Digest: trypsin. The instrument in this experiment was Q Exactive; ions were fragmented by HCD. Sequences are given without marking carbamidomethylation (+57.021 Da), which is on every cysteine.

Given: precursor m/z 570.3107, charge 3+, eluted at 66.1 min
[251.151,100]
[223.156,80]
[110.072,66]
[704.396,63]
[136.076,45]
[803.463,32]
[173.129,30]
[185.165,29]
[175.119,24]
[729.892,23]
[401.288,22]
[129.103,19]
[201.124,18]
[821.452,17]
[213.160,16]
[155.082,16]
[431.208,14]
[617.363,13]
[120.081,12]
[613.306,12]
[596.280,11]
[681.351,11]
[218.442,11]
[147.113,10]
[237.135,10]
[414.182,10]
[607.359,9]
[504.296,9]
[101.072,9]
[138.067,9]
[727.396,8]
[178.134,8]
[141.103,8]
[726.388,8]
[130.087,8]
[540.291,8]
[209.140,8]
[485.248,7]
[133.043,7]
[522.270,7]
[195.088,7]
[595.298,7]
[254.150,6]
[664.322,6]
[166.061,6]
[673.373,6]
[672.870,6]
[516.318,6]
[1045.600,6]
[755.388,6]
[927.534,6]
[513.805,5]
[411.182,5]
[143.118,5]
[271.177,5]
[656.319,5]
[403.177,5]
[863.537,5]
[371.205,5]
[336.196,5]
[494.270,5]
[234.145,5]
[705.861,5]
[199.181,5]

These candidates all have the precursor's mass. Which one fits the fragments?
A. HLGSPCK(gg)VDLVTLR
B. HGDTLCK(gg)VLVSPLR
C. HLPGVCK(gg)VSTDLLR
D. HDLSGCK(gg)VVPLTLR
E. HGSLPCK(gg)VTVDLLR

(C)

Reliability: 0.99
Peak identities:
y1: 175.119
y3: 401.288
y4: 516.318
y5: 617.363
y6: 704.396
y7: 803.463
y8: 1045.600
y12(2+): 729.892
b2: 251.151
b5: 504.296
b6: 664.322
y2-NH3: 271.177
a2: 223.156
internal PG: 155.082
internal PGV: 254.150
internal CK(gg): 403.177
internal PGVC: 414.182
internal PGVCK(gg): 656.319
internal PGVCK(gg)V: 755.388
imm. H: 110.072
imm. C(cam): 133.043